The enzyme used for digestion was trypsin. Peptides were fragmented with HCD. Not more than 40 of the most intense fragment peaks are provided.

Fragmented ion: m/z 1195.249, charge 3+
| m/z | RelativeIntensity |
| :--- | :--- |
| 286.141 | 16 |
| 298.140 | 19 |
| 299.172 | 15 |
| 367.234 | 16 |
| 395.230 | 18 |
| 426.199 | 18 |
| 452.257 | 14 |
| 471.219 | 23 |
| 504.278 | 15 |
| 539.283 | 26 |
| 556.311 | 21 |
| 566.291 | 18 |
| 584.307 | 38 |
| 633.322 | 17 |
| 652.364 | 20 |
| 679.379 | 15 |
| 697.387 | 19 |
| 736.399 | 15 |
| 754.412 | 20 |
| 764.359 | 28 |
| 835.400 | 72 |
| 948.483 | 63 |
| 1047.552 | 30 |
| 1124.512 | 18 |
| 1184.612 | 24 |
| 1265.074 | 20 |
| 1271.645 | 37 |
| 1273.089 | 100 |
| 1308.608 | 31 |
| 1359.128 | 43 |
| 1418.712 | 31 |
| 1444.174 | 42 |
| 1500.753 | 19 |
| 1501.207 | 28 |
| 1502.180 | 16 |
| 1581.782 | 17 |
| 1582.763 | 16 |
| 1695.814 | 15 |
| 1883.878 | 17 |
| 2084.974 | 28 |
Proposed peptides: {"LGDQGLLGITAPAEYGGSGMNYFSHVIAMEELSR": "99%"}
Modified residues: none | Chemical formula: C157H243N41O51S2 | Theoretical neutral mass: 3582.7123 Da | Explained intensity: 80% | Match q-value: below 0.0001 | Stretches of unproven order: L1-D3, Q4-G5, P12-E14, G16-S18, G19-M20, E31-R34
Matched peaks: 286.141 b3, 298.140 internal PAE, 299.172 internal QGL, 471.219 b5, 504.278 y4, 556.311 a6, 566.291 b6-H2O, 584.307 b6, 633.322 y5, 679.379 b7-H2O, 697.387 b7, 736.399 b8-H2O, 754.412 b8, 764.359 y6, 835.400 y7, 948.483 y8, 1047.552 y9, 1124.512 y20²⁺, 1184.612 y10, 1271.645 y11, 1273.089 y23²⁺, 1308.608 y24²⁺, 1359.128 y25²⁺, 1418.712 y12, 1444.174 y27²⁺, 1581.782 y13, 1695.814 y14, 1883.878 y16, 2084.974 y19